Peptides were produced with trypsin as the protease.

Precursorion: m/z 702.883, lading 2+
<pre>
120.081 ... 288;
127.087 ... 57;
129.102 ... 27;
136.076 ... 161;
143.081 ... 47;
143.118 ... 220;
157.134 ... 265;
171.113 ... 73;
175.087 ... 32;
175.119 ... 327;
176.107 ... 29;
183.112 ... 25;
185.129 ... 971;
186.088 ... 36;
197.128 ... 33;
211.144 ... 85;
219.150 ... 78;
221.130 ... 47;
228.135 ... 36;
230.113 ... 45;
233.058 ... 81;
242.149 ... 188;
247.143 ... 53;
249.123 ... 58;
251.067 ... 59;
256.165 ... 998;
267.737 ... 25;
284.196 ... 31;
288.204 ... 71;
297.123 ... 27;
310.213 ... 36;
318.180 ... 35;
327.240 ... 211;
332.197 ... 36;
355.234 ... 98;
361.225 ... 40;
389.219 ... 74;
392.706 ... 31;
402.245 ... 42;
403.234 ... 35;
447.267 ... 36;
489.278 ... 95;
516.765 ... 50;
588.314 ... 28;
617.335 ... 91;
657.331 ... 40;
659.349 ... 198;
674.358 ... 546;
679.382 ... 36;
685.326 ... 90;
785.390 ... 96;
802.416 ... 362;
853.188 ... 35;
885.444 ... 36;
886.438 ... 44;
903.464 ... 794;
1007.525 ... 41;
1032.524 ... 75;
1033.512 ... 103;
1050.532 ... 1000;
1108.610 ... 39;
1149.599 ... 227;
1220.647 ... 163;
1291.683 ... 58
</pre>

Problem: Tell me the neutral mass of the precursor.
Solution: Taking the proton mass 1.00728 off the m/z and then multiplying by 2 gives 1403.751 Da.

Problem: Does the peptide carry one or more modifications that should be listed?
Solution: None to report.

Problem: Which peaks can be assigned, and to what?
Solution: y1 +R = 175.12; y2 +I = 288.20; y3 +N = 402.25; y4 +S = 489.28; y5 +Q = 617.34; y6 +G = 674.36; y7 +Q = 802.42; y8 +T = 903.46; y9 +F = 1050.53; y10 +V = 1149.60; y11 +A = 1220.65; y12 +A = 1291.68; b2 +IA = 185.13; b3 +A = 256.17; b4 +V = 355.23; y6-NH3 = 657.33; y7-NH3 = 785.39; y7-H2O 2+ = 392.71; y8-NH3 = 886.44; y9-H2O = 1032.52; y9-NH3 = 1033.51; y9-H2O 2+ = 516.77; a2 = 157.13; a4 = 327.24; int. AA = 143.08; int. AV-CO = 143.12; int. AV = 171.11; int. QG = 186.09; int. VF-CO = 219.15; int. FT-CO = 221.13; int. NI = 228.14; int. TQ = 230.11; int. AAV = 242.15; int. VF = 247.14; int. FT = 249.12; int. AVF = 318.18; int. AAVF = 389.22; imm F = 120.08

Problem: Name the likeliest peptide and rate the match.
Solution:
  IAAVFTQGQSNIR | 99%

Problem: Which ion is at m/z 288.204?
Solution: The peak at m/z 288.204 comes from y2, that is, the last 2 residues (IR), charge 1+.

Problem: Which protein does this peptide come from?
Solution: Membrane protein (GCM10007049_26350, A0A918Q4Q4, Echinicola pacifica), residues 620 to 632.

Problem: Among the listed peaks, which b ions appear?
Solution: b2, b3 and b4.

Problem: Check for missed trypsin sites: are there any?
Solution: The peptide contains none.